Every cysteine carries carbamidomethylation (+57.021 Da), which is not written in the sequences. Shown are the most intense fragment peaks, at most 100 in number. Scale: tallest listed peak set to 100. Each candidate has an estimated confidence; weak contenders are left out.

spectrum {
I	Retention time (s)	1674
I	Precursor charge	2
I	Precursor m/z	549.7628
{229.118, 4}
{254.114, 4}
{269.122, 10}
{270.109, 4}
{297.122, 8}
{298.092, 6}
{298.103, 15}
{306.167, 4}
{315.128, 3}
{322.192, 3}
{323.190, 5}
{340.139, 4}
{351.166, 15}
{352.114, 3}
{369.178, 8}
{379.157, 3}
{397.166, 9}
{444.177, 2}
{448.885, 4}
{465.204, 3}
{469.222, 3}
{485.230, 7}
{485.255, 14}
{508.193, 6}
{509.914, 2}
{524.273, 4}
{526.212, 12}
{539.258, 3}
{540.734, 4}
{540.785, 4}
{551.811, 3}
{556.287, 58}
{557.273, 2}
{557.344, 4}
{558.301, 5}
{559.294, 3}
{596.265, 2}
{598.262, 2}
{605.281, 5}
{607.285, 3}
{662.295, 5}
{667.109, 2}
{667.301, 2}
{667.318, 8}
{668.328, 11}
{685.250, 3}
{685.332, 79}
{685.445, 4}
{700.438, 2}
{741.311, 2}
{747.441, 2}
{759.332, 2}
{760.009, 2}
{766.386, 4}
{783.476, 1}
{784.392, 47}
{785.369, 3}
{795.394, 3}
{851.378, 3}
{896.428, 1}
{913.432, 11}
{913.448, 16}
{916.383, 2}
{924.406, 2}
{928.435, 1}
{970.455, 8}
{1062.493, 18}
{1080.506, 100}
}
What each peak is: 322.192 [y2 +FR]; 485.255 [y3 +Y]; 556.287 [y4 +A]; 685.332 [y5 +E]; 784.392 [y6 +V]; 913.448 [y7 +E]; 970.455 [y8 +G]; 315.128 [b3 +QGE]; 924.406 [b8]; 539.258 [y4-NH3]; 667.318 [y5-H2O]; 766.386 [y6-H2O]; 896.428 [y7-NH3]; 297.122 [b3-H2O]; 298.103 [b3-NH3]; 397.166 [b4-NH3]; 526.212 [b5-NH3]; 596.265 [b6-H2O]; 759.332 [b7-H2O]; 229.118 [int(EV)]
Sequences that fit: {"QGEVEAYFR": "99%"}
Modified residues: none; Theoretical neutral mass: 1097.5142 Da; Backbone bonds with an ion: 8 of 8; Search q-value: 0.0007; From protein: Glutathione peroxidase (CCNA_02273, A0A0H3CBN3); Observed mass: 1097.511 Da; Order not fixed by the main ion series: none

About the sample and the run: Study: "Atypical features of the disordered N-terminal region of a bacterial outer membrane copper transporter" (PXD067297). The sample comes from Caulobacter vibrioides NA1000. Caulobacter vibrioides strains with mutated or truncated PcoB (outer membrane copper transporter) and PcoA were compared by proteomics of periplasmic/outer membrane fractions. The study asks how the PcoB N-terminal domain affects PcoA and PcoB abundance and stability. For digestion, trypsin was used. Acquisition was done on timsTOF Pro.